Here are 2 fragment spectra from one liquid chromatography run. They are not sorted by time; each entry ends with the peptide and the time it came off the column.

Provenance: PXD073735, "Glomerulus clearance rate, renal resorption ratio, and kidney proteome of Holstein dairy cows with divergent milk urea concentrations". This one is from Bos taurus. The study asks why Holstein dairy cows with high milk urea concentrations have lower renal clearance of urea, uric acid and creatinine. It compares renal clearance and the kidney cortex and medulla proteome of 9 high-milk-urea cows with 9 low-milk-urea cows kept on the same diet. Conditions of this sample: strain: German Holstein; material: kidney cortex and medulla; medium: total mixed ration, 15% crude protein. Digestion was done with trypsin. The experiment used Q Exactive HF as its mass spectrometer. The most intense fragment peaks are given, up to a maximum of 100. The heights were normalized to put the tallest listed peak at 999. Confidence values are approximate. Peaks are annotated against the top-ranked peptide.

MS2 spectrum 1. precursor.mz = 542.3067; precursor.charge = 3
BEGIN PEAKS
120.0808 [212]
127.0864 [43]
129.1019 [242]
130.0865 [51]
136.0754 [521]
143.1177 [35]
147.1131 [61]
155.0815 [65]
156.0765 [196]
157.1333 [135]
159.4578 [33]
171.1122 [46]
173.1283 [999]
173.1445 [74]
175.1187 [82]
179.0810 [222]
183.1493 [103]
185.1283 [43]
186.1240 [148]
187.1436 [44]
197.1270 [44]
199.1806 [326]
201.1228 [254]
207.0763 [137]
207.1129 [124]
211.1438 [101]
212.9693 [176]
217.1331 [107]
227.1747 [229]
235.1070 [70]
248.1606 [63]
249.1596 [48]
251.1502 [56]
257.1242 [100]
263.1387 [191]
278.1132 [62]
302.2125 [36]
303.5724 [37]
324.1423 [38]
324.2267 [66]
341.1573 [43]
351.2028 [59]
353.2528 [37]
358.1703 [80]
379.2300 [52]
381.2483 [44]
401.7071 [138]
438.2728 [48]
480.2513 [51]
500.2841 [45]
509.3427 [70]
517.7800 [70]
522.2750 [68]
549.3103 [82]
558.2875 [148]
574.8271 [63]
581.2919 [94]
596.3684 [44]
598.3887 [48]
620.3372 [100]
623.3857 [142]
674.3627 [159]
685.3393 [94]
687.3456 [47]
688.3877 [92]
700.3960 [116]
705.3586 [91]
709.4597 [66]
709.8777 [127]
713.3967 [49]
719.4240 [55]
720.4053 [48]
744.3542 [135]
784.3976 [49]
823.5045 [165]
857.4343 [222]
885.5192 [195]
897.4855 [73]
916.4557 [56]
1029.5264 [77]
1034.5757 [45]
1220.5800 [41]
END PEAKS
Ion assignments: {"a2": 173.1283, "b2": 201.1228, "imm(F)": 120.0808, "y1": 156.0765, "b9": 823.5045, "y5": 558.2875, "y7^2": 401.7071, "y12^2": 620.3372, "y2": 257.1242, "y6": 705.3586, "y3": 358.1703, "y10": 1029.5264, "PLL internal": 324.2267, "b7": 709.4597, "y9": 916.4557, "y7-H2O": 784.3976, "PLLGG internal": 438.2728, "y6-H2O": 687.3456, "PLLG internal": 381.2483, "b6": 596.3684}
Proposed sequence: SIGKPLLGGPFSLTTH (firm, 99%)
RT (min): 58.0

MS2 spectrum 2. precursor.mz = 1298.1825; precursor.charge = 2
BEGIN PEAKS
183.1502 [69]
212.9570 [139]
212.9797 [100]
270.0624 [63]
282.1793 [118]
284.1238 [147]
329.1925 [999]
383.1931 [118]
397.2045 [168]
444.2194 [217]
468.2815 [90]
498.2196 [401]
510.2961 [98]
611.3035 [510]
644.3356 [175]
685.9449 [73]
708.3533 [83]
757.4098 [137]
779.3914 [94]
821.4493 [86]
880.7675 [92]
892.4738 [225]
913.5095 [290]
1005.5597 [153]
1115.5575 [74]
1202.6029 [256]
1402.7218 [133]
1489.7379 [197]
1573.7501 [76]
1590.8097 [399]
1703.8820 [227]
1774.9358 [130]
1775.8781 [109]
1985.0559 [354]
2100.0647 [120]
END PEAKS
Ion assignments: {"y3": 329.1925, "b6": 611.3035, "PADVD internal": 498.2196, "y16": 1590.8097, "y20": 1985.0559, "y9": 913.5095, "y12": 1202.6029, "y17": 1703.8820, "b9": 892.4738, "y4": 444.2194, "y15": 1489.7379, "y6": 644.3356, "b4": 397.2045, "b10": 1005.5597, "PAD internal": 284.1238, "y7": 757.4098, "y14": 1402.7218, "y18": 1774.9358, "y21": 2100.0647, "b3": 282.1793, "PADV internal": 383.1931, "b8": 821.4493, "b7": 708.3533, "y16-NH3": 1573.7501, "y11": 1115.5575, "a2": 183.1502}
Proposed sequence: IPADVDPLAITSSLSSDGVLTVN(deam)GPR (firm, 99%)
RT (min): 81.3